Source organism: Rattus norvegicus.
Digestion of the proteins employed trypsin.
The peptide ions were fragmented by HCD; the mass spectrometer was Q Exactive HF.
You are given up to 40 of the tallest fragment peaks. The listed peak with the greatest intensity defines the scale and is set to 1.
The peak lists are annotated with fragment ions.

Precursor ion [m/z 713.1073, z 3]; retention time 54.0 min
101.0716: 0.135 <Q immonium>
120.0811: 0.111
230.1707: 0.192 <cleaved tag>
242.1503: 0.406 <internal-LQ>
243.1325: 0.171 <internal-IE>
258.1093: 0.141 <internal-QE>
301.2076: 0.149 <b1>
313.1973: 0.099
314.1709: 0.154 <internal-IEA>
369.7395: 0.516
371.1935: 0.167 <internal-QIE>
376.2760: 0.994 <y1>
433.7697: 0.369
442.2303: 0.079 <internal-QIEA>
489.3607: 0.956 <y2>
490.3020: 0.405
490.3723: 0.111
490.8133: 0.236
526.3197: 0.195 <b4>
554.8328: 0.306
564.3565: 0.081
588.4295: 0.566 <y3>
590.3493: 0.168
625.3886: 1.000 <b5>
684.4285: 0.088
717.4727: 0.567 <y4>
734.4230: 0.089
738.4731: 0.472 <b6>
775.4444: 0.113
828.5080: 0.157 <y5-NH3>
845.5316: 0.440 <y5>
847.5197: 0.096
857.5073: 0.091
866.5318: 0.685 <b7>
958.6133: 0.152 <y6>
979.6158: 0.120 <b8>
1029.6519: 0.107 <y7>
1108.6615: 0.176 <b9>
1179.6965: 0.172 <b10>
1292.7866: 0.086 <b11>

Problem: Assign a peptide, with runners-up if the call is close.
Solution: {"[TMT6plex]-APGAVLQIEALQEVLK[TMT6plex]": 0.99}

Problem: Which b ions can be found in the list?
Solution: b1, b4, b5, b6, b7, b8, b9, b10 and b11.